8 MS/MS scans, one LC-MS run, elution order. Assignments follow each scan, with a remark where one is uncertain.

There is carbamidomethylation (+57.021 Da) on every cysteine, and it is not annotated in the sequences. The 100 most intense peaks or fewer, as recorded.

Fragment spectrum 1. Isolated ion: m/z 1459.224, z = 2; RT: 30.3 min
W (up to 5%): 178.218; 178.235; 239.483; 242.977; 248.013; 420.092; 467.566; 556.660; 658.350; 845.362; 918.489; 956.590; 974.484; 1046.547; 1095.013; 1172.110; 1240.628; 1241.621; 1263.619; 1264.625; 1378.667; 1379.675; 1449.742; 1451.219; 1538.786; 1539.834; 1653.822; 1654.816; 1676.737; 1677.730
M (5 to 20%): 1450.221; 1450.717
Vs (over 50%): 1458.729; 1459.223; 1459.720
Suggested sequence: GKPNIGQEQPVDDAAEVPQREPEKER with an M+1 precursor (prob. 60%); another sequence or form (prob. 40%)
Peak identities:
ion	m/z
y5	658.350
y17-NH3++	974.484
b12	1263.619
b12 isotope	1264.625
b13	1378.667
b13 isotope	1379.675
prec-H2O++	1449.742
prec-NH3++	1450.221
prec-NH3++ isotope	1450.717
prec-NH3++ 2nd isotope	1451.219
prec++	1458.729
prec++ isotope	1459.223
prec++ 2nd isotope	1459.720
y13	1538.786
y14	1653.822
y14 isotope	1654.816

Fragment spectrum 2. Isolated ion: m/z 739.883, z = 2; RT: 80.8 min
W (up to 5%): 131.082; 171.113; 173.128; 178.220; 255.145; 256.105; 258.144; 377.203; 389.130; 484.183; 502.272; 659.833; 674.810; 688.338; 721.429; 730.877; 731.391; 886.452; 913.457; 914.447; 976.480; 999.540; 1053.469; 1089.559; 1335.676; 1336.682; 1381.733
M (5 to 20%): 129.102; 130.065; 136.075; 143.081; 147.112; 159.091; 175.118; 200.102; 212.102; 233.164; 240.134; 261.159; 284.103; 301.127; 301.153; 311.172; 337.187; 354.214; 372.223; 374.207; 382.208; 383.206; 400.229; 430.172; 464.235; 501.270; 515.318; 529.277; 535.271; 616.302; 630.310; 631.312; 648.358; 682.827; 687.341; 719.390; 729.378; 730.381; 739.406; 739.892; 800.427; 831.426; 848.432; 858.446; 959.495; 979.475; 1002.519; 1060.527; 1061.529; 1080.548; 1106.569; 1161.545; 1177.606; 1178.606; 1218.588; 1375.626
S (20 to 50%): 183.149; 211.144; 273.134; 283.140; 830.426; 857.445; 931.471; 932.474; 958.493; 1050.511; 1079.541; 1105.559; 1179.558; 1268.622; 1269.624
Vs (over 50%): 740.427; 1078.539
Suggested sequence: PIYFTGLASEPGAR (prob. 99%)
Matched intensity: 25% | Bonds covered: 10 of 13 | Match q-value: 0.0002 | Species: Homo sapiens | Termini: one end was not made by the enzyme
Peak identities:
ion	m/z
immonium Y	136.075
y1	175.118
a2	183.149
b2	211.144
b3	374.207
y4-NH3	383.206
y4	400.229
y5	529.277
y6	616.302
y7	687.341
y7 isotope	688.338
y8	800.427
y9	857.445
y9 isotope	858.446
y10	958.493
y10 isotope	959.495
y11	1105.559
y11 isotope	1106.569
y12	1268.622
y12 isotope	1269.624

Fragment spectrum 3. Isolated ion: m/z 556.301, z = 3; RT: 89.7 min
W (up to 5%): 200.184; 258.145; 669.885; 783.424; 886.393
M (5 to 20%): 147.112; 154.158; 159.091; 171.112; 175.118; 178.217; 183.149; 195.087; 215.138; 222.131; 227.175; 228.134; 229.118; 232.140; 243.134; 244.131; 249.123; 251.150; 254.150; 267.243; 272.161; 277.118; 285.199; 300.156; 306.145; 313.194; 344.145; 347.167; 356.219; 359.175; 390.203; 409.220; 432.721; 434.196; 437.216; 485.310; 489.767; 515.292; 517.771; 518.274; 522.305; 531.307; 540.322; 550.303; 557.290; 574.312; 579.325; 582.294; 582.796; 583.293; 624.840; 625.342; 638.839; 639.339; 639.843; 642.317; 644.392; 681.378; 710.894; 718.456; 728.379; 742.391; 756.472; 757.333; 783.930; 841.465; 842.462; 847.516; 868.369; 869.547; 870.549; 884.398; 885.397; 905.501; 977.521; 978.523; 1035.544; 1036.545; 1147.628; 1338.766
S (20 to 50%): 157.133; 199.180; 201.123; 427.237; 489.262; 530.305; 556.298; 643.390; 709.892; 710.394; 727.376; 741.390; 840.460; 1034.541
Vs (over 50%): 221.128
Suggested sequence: TFGLTLGHVVD(-h2o)EIQR (prob. 75%); TFGLTLGHVVDE(-h2o)IQR (prob. 10%); another sequence or form (prob. 15%)
Species: Homo sapiens
Peak identities for the first candidate:
ion	m/z
y1	175.118
a2	221.128
a2 isotope	222.131
b2	249.123
int(GLT-H2O)	254.150
int(GLT)	272.161
b3	306.145
int(TLGH)	409.220
y8++	489.262
y8++ isotope	489.767
y9++	517.771
y9++ isotope	518.274
prec-H2O+++	550.303
y10++	574.312
y11++	624.840
y11++ isotope	625.342
y5	642.317
y12++	681.378
y13++	709.892
y13++ isotope	710.394
y13++ 2nd isotope	710.894
y6	741.390
y6 isotope	742.391
y14++	783.424
y14++ isotope	783.930
y7	840.460
y7 isotope	841.465
y7 2nd isotope	842.462
y8	977.521
y8 isotope	978.523
y9	1034.541
y9 isotope	1035.544
y9 2nd isotope	1036.545
y10	1147.628

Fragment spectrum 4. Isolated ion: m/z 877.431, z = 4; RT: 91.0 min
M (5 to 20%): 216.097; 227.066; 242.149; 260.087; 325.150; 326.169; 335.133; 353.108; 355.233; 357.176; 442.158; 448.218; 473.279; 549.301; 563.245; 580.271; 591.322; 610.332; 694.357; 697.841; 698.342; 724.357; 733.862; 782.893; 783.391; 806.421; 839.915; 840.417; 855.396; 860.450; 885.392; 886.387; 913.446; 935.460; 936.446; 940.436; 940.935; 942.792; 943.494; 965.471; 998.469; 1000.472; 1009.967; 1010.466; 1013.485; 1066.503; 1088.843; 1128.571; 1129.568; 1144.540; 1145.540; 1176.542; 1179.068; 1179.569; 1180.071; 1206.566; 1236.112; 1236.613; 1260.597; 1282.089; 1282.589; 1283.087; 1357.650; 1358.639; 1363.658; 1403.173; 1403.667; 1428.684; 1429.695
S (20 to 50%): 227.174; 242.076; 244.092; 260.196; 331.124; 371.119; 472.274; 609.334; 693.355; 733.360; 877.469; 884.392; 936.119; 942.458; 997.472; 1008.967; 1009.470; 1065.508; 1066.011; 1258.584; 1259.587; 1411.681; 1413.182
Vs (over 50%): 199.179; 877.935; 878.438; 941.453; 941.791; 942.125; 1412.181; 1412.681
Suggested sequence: LLQDSGAPD(-h2o)GTLNIIHGQHEAVNFICDHPDIK (prob. 65%); LLQDSGAPDGT(-h2o)LNIIHGQHEAVNFICDHPDIK (prob. 25%); another sequence or form (prob. 10%)
Species: Homo sapiens
Peak identities for the first candidate:
ion	m/z
a2	199.179
int(SGA)	216.097
b2	227.174
int(DSG-H2O)	242.076
int(LQ)	242.149
int(QD)	244.092
int(DSG)	260.087
y2	260.196
int(PDI)	326.169
int(QDS)	331.124
b3	355.233
int(LQD)	357.176
y4	472.274
y4 isotope	473.279
int(PD(-h2o)GTLN)	580.271
y5-H2O	591.322
y5	609.334
y5 isotope	610.332
y6	724.357
y7	884.392
y7 isotope	885.392
y7 2nd isotope	886.387
y16++	940.436
y16++ isotope	940.935
y25+++	941.453
y25+++ isotope	941.791
y25+++ 2nd isotope	942.125
y25+++ 3rd isotope	942.458
y8	997.472
y8 isotope	998.469
y17++	1008.967
y17++ isotope	1009.470
y17++ 2nd isotope	1009.967
y17++ 3rd isotope	1010.466
y18++	1065.508
y18++ isotope	1066.011
y9	1144.540
y9 isotope	1145.540
y20++	1179.068
y20++ isotope	1179.569
y20++ 2nd isotope	1180.071
y10	1258.584
y10 isotope	1259.587
y10 2nd isotope	1260.597
y11	1357.650
y25-NH3++	1403.173
y25-NH3++ isotope	1403.667
y25++	1411.681
y25++ isotope	1412.181
y25++ 2nd isotope	1412.681
y25++ 3rd isotope	1413.182
y12	1428.684
y12 isotope	1429.695

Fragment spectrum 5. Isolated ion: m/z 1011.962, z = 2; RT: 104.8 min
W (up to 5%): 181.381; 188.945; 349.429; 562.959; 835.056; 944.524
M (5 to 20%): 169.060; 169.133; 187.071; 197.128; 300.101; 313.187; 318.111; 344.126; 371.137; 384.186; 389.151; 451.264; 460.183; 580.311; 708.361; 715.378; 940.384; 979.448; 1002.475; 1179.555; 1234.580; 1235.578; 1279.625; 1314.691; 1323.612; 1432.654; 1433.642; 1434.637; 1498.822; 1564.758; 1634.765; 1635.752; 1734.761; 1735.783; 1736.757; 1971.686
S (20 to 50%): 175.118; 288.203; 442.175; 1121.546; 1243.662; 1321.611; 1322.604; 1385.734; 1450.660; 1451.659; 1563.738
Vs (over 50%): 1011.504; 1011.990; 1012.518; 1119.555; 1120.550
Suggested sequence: EGMAALQ(deam)SDPWQQELYR (prob. 65%); EGMAALQSDPWQ(deam)QELYR (prob. 25%)
Species: Homo sapiens
Peak identities for the first candidate:
ion	m/z
b2-H2O	169.060
y1	175.118
b2	187.071
b3-H2O	300.101
b3	318.111
b4-H2O	371.137
b4	389.151
b5-H2O	442.175
y3	451.264
b5	460.183
y4	580.311
y5	708.361
y8	1119.555
y8 isotope	1120.550
y8 2nd isotope	1121.546
y9	1234.580
y9 isotope	1235.578
y10	1321.611
y10 isotope	1322.604
y10 2nd isotope	1323.612
y11-H2O	1432.654
y11-NH3	1433.642
y11-NH3 isotope	1434.637
y11	1450.660
y11 isotope	1451.659
y12	1563.738
y13	1634.765

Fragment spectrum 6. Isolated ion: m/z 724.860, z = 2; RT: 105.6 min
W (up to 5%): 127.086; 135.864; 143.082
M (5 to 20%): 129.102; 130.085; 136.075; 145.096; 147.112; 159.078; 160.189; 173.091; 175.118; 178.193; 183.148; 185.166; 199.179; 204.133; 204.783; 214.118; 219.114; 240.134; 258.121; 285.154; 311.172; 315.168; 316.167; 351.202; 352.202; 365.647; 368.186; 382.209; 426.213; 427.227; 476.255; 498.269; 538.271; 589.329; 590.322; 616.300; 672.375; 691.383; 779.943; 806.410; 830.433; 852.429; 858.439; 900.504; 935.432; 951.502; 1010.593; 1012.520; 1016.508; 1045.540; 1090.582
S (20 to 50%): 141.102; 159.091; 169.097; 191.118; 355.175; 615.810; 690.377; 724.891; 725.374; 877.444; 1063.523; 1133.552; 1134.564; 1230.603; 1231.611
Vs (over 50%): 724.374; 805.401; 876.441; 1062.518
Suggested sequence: AFPAWADTSVLS(fo)R (prob. 45%); AFPAWADTS(fo)VLSR (prob. 40%); another sequence or form (prob. 15%)
Species: Homo sapiens
Peak identities for the first candidate:
ion	m/z
int(PA-CO)	141.102
immonium W	159.091
int(PA)	169.097
y1	175.118
a2	191.118
b2	219.114
int(AW)	258.121
b3	316.167
int(PAW)	355.175
int(PAWA)	426.213
y5	589.329
y11++	615.810
y6-H2O	672.375
y6	690.377
y6 isotope	691.383
y7	805.401
y7 isotope	806.410
y8-H2O	858.439
y8	876.441
y8 isotope	877.444
y9	1062.518
y9 isotope	1063.523
y10	1133.552
y10 isotope	1134.564
y11	1230.603
y11 isotope	1231.611

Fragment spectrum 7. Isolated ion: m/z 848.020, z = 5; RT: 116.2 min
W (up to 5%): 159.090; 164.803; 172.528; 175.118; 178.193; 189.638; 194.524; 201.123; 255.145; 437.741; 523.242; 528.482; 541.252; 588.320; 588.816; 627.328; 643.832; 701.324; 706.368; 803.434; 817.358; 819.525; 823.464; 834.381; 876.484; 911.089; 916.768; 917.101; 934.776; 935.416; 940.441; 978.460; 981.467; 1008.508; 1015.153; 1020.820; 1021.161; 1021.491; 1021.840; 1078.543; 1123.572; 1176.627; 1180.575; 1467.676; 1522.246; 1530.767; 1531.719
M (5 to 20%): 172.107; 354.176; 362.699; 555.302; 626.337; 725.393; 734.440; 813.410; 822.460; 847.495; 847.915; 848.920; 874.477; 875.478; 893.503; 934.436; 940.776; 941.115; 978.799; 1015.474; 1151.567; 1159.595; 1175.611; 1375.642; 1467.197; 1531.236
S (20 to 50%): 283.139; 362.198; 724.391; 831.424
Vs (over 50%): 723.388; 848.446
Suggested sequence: ETKAEEELDAEVLEVFHPTHEWQALQPGQAVPAGSHVR with an M+1 precursor (prob. 85%); another sequence or form (prob. 15%)
Matched intensity: 51% | Bonds covered: 11 of 37 | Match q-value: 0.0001 | Species: Homo sapiens
Peak identities:
ion	m/z
immonium W	159.090
y1	175.118
int(QPG)	283.139
int(PGQA)	354.176
y7++	362.198
y7++ isotope	362.699
b9++	523.242
b5-H2O	541.252
y5	555.302
y12++	588.320
y12++ isotope	588.816
y6	626.337
y13-NH3++	643.832
y7-NH3	706.368
y7	723.388
y7 isotope	724.391
y7 2nd isotope	725.393
b7	817.358
y8	822.460
y8 isotope	823.464
y9-H2O	875.478
y9-H2O isotope	876.484
y9	893.503
b23+++	916.768
b23+++ isotope	917.101
b24+++	940.441
b24+++ isotope	940.776
b24+++ 2nd isotope	941.115
b26+++	1020.820
b26+++ isotope	1021.161
b26+++ 2nd isotope	1021.491
y12	1175.611
b26-NH3++	1522.246

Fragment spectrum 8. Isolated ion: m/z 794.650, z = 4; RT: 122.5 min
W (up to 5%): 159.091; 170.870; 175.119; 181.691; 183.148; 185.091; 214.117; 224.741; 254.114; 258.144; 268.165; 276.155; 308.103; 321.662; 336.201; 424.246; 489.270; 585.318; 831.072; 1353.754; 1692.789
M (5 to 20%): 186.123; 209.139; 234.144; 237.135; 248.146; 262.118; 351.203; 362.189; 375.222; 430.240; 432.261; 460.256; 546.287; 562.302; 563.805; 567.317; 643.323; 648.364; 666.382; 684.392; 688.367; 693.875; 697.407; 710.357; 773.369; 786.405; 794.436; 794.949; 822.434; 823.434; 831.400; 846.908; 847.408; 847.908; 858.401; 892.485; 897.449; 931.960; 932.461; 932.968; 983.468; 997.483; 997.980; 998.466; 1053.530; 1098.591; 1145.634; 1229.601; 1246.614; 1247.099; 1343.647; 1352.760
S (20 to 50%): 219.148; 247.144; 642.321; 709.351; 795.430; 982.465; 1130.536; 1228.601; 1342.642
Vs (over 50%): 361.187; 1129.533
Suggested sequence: SPSVLTVPGLTEMAVFSCEAHNDKGLTVSK with an M+1 precursor (prob. 90%)
Matched intensity: 15% | Bonds covered: 10 of 29 | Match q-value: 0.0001 | Species: Homo sapiens
Peak identities:
ion	m/z
b2	185.091
y2	234.144
b3-H2O	254.114
y8++	424.246
b6-H2O	567.317
b6	585.318
b7-H2O	666.382
b7	684.392
y14++	773.369
y23+++	831.072
y23+++ isotope	831.400
y15++	846.908
y15++ isotope	847.408
y15++ 2nd isotope	847.908
y17++	931.960
y17++ isotope	932.461
y17++ 2nd isotope	932.968
y18++	997.483
y18++ isotope	997.980
y10	1098.591
y15	1692.789

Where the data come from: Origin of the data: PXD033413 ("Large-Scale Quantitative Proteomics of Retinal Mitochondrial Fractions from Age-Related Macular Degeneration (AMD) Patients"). Sample from Homo sapiens. Sample details: material: retinal pigment epithelium, organelle-enriched fraction; clinical group: early AMD (Minnesota Grading System stage 2). For digestion, trypsin was used. MS instrument: Orbitrap Fusion Lumos.